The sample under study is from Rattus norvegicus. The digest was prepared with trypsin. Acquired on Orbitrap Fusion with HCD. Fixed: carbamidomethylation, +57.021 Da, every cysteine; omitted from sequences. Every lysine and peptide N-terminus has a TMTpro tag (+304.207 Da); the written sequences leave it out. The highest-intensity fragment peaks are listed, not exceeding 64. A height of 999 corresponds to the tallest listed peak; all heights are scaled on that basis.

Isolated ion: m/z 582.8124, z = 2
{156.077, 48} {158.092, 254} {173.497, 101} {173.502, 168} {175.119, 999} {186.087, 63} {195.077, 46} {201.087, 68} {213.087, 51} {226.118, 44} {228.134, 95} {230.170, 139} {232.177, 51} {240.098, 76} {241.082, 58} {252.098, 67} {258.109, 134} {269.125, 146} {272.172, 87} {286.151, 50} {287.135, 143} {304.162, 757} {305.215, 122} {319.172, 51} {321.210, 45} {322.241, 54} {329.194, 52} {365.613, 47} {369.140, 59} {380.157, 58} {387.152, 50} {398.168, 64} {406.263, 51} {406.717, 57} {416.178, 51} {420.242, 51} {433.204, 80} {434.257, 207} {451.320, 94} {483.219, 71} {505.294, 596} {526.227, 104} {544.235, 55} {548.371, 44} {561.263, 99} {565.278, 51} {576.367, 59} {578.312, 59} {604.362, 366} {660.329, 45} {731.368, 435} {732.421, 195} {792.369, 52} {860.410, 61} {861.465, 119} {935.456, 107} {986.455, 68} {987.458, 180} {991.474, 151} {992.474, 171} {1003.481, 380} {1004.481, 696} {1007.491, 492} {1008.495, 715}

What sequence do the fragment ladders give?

The precursor ion at m/z 582.8124 carries charge 2+, so its neutral mass is 1163.610 Da.

We read the y series from the C-terminus, starting from water plus a proton (19.018):
y1 175.119: +156.101 = R
y2 304.162: +129.043 = E
y3 433.204: +129.042 = E
y4 561.263: +128.059 = Q
y5 660.329: +99.066 = V
y6 731.368: +71.039 = A
Delta mass, final y ion to intact peptide (MH+): 433.25 = E with the terminal +304.21

b series read N-terminus first; origin at a proton (1.007):
b1 434.257: +433.250 = E with the terminal +304.21
b2 505.294: +71.037 = A
b3 604.362: +99.068 = V
b4 732.421: +128.059 = Q
b5 861.465: +129.044 = E
The last b ion falls 285.14 short of MH+ minus water, which corresponds to a gap that could be E + R, or V + W

The matching peptide is EAVQEER; 1163.611 Da is its calculated mass.

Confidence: 0.99
Labelled peaks:
- 175.119: y1
- 304.162: y2
- 505.294: b2
- 731.368: y6
- 604.362: b3
- 158.092: y1-NH3
- 434.257: b1
- 732.421: b4
- 287.135: y2-NH3
- 258.109: QE internal
- 305.215: tag ion
- 861.465: b5
- 561.263: y4
- 228.134: VQ internal
- 433.204: y3
- 240.098: QE-H2O internal
- 576.367: a3
- 369.140: QEE-H2O internal
- 544.235: y4-NH3
- 416.178: y3-NH3
- 406.263: a1
- 286.151: y2-H2O
- 387.152: QEE internal
- 660.329: y5